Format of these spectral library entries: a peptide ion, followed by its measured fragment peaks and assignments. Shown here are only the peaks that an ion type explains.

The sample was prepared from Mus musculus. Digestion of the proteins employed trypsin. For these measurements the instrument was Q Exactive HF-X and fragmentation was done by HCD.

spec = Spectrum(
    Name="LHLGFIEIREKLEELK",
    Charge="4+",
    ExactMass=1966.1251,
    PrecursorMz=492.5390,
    mass=np.array([147.113, 205.098, 223.155, 251.150, 260.196, 318.183, 364.233, 371.228, 386.567, 421.253, 455.241, 464.266, 464.519, 500.275, 518.282, 540.331, 568.323, 579.349, 631.362, 634.863, 643.867, 700.414, 773.943, 793.942, 802.458]),
    i=np.array([376, 74, 357, 1000, 351, 78, 251, 103, 90, 158, 139, 212, 291, 109, 164, 128, 268, 344, 142, 95, 414, 505, 95, 132, 609]),
    label=["y1", "internal GF", "a2", "b2", "y2", "internal LGF", "b3", "y3-H2O", "y9³⁺", "b4", "internal HLGF", "y15⁴⁺", "y15⁴⁺ M+1", "y4-H2O", "y4", "a5", "b5", "y9²⁺", "y5", "y10-H2O²⁺", "y10²⁺", "y11²⁺", "y12²⁺", "y13-NH3²⁺", "y13²⁺"]
)
Match confidence: firm

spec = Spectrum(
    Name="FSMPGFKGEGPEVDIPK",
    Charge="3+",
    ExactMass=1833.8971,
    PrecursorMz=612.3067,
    mass=np.array([129.102, 130.087, 147.113, 207.112, 217.098, 226.155, 235.107, 244.166, 302.151, 348.138, 357.250, 430.245, 454.261, 472.275, 487.266, 490.593, 571.344, 584.811, 585.315, 616.307, 658.343, 673.328, 686.855, 700.380, 726.377, 735.385, 800.910, 844.425, 844.933, 854.459, 981.463, 983.497, 1040.526, 1168.599]),
    i=np.array([731, 101, 200, 328, 158, 176, 305, 1000, 95, 90, 159, 111, 47, 68, 38, 181, 46, 52, 57, 73, 40, 72, 69, 39, 50, 706, 78, 60, 84, 127, 34, 37, 252, 55]),
    label=["y1-H2O", "y1-NH3", "y1", "a2", "b2-H2O", "y2-H2O", "b2", "y2", "internal PGF", "b3-H2O", "y3", "internal PGFK", "y4-H2O", "y4", "internal PGFKG", "y14³⁺", "y5", "y11²⁺", "y11²⁺ M+1", "internal PGFKGE", "y12²⁺", "b13-H2O²⁺", "y13²⁺", "y6", "y14-H2O²⁺", "y14²⁺", "y15²⁺", "y16²⁺", "y16²⁺ M+1", "y8", "b9", "y9", "y10", "y11"]
)
Match confidence: firm